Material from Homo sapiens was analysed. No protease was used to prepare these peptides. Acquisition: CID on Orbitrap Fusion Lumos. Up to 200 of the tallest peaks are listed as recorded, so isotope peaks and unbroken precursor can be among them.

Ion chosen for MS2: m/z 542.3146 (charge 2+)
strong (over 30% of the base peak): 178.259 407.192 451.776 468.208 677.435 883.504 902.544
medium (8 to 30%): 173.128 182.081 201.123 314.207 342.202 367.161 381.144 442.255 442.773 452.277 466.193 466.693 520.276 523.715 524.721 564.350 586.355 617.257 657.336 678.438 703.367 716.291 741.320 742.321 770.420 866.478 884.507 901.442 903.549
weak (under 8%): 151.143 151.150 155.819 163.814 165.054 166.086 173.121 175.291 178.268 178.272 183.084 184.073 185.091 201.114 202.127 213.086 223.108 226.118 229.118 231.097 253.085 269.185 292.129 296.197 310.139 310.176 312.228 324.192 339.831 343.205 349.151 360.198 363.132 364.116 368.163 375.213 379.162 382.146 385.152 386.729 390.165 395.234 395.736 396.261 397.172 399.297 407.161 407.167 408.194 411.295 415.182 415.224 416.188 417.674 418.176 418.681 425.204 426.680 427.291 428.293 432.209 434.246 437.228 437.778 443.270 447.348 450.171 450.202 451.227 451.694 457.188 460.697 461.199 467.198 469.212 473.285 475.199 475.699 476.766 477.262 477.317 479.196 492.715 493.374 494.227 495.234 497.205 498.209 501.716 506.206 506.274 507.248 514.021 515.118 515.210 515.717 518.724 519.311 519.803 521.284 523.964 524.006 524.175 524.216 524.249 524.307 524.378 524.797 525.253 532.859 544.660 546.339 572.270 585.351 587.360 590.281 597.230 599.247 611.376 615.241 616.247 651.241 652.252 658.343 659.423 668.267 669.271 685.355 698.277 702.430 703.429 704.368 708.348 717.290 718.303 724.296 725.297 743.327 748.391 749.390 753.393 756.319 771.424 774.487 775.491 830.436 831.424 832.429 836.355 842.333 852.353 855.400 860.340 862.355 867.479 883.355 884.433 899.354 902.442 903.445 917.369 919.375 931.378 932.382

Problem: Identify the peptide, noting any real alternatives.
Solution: TVIIHIPQY (firm, 99%)

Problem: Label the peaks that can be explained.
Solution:
182.081: y1
310.139: y2
407.192: y3
520.276: y4
657.336: y5
770.420: y6
883.504: y7
442.255: y7 2+
201.123: b2
314.207: b3
427.291: b4
564.350: b5
677.435: b6
774.487: b7
902.544: b8
451.776: b8 2+
292.129: y2-H2O
390.165: y3-NH3
753.393: y6-NH3
866.478: y7-NH3
296.197: b3-H2O
546.339: b5-H2O
659.423: b6-H2O
442.773: b8-H2O 2+
173.128: a2
399.297: a4
226.118: int. PQ
477.317: int. IIHI
183.084: y1 13C
202.127: b2 13C
408.194: y3 13C
428.293: b4 13C
443.270: b8-H2O 2+ 13C
452.277: b8 2+ 13C
658.343: y5 13C
678.438: b6 13C
771.424: y6 13C
775.491: b7 13C
867.479: y7-NH3 13C
884.507: y7 13C
903.549: b8 13C

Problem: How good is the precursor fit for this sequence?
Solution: The theoretical m/z is 542.3135, which gives an error of +2.0 ppm.

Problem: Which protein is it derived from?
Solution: Integrin alpha-2 (ITGA2, P17301), residues 988 to 996.